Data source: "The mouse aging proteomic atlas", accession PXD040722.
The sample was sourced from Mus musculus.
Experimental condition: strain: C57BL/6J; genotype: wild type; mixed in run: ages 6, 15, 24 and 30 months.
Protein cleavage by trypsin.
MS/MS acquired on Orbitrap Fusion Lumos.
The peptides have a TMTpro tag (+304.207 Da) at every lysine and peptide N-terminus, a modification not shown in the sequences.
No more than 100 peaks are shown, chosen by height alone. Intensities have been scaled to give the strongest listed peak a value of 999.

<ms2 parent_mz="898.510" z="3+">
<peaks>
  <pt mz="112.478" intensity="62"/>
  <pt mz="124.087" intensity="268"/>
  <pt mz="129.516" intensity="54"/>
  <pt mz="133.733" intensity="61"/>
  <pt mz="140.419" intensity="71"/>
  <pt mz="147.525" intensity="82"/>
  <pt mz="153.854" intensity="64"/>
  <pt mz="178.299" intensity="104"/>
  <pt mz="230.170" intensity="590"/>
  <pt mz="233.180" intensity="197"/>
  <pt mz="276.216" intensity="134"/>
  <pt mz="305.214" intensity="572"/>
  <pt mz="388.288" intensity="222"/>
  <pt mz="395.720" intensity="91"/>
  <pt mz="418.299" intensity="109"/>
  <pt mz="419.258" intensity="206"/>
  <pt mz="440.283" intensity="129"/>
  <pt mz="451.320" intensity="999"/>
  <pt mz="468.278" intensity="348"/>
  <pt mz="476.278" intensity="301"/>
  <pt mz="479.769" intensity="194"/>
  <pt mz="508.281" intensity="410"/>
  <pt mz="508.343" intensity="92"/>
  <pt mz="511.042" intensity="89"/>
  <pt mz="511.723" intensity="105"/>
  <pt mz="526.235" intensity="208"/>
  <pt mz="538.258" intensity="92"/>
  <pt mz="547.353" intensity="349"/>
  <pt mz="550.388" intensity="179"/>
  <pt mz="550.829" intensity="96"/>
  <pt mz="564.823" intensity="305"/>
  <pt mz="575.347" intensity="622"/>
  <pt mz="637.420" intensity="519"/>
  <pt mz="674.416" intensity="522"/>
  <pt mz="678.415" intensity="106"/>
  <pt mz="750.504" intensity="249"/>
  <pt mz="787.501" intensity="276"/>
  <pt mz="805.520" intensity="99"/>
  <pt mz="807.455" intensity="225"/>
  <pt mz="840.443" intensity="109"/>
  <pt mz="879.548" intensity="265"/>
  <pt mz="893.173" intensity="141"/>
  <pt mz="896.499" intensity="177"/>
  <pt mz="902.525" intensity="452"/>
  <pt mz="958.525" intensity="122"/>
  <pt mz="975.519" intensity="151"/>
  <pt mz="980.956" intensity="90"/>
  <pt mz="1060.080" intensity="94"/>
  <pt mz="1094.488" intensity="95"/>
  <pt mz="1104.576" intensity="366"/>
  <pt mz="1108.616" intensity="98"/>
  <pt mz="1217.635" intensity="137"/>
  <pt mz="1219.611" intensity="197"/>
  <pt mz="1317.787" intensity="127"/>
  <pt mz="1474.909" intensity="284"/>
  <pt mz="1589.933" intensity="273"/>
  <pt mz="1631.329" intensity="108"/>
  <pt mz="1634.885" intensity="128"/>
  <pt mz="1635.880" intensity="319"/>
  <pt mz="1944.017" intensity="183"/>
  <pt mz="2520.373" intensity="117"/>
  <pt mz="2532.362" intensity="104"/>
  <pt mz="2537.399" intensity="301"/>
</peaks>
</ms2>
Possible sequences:
- NGVVLDSN(deam)DKYEISVK (secure)
Mods: deamidation on N8; Matched intensity: 52%; Backbone bonds with an ion: 13 of 15; Protein's organism: Mus musculus; Neutral mass: 2692.508 Da
Matched peaks:
- 305.21: whole tag
- 419.26: b1
- 451.32: y1
- 476.28: b2
- 547.35: a3
- 550.39: y2
- 575.35: b3
- 637.42: y3
- 674.42: b4
- 750.50: y4
- 787.50: b5
- 840.44: int(DKYE)
- 879.55: y5
- 896.50: y10 2+
- 902.53: b6
- 1104.58: b8
- 1219.61: b9
- 1474.91: y7
- 1589.93: y8
- 1634.89: b10-NH3
- 1944.02: b12